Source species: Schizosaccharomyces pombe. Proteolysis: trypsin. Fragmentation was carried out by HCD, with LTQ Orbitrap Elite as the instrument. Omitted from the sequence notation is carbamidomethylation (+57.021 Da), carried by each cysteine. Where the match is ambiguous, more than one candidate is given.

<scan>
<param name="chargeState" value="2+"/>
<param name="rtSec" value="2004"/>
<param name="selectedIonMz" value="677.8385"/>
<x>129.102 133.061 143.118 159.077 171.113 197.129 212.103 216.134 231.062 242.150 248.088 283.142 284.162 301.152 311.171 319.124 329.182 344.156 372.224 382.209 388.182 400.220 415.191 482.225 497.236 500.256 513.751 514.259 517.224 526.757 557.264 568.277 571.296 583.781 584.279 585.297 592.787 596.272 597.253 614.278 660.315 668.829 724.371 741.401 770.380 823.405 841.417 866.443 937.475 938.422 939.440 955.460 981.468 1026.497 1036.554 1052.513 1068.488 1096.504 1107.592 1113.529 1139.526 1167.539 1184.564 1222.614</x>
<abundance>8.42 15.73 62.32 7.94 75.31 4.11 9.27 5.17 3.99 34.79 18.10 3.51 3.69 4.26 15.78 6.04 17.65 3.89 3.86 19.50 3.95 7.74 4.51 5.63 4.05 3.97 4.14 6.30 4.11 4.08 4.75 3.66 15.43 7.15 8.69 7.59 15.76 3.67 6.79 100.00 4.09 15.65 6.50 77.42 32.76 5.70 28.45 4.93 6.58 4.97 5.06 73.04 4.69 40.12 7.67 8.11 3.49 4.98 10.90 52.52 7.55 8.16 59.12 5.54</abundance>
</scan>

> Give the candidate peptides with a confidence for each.
AVASANARPPTADN
Assignment confidence: firm

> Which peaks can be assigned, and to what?
ion	m/z
y1	133.061
y2	248.088
y3	319.124
y5	517.224
y6	614.278
y7	770.380
y8	841.417
y9	955.460
y10	1026.497
y10++	513.751
y11	1113.529
y11++	557.264
y12	1184.564
y12++	592.787
b2	171.113
b3	242.150
b4	329.182
b5	400.220
b6	514.259
b7	585.297
b8	741.401
b11	1036.554
b12	1107.592
b13	1222.614
y2-NH3	231.062
y6-H2O	596.272
y6-NH3	597.253
y8-H2O	823.405
y11-NH3	1096.504
y12-NH3	1167.539
y12-H2O++	583.781
y12-NH3++	584.279
b4-H2O	311.171
b5-H2O	382.209
b6-NH3	497.236
b7-NH3	568.277
b8-NH3	724.371
a2	143.118
a5	372.224
parent-H2O++	668.829
internal-AS	159.077
internal-ASAN	344.156
internal-PPTAD	482.225

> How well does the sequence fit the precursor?
theoretical_mz=677.8391; error=-0.9 ppm.

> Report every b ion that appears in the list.
b2, b3, b4, b5, b6, b7, b8, b11, b12 and b13.